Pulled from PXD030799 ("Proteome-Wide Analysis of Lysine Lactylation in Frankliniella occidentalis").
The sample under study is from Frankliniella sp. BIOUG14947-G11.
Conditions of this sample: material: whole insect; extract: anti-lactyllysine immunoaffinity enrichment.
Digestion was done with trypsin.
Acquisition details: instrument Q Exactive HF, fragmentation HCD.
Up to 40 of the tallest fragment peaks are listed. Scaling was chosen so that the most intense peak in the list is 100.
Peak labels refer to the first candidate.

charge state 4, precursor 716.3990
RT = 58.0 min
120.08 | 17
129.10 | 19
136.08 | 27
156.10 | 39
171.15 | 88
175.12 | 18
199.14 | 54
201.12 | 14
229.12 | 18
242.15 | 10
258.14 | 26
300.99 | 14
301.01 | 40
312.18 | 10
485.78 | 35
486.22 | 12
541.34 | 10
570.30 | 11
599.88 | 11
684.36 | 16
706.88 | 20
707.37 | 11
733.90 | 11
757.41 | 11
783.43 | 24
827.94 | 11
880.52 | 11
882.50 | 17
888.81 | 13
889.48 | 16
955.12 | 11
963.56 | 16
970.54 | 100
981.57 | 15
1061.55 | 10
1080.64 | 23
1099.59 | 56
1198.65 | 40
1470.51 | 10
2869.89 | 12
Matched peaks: 175.12 = y1 | 312.18 = y2 | 970.54 = y7 | 485.78 = y7 2+ | 1099.59 = y8 | 1198.65 = y9 | 706.88 = y11 2+ | 827.94 = y13 2+ | 888.81 = y22 3+ | 199.14 = b2 | 541.34 = b5 | 880.52 = b8 | 981.57 = b9 | 1080.64 = b10 | 783.43 = b14 2+ | 882.50 = b16 2+ | 963.56 = b9-H2O | 171.15 = a2 | 201.12 = internal TV | 229.12 = internal ID | 486.22 = internal QEID | 120.08 = imm F
Proposed peptide: VVVSRPIETVQEIDVVEPFTK[+72.0211]IHR (fairly high, 90%)
Molecular formula: C129H212N34O39 | Calculated monoisotopic mass: 2861.5651 Da | Backbone bonds with an ion: 13 of 23 | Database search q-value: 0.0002 | Measured neutral mass: 2861.567 Da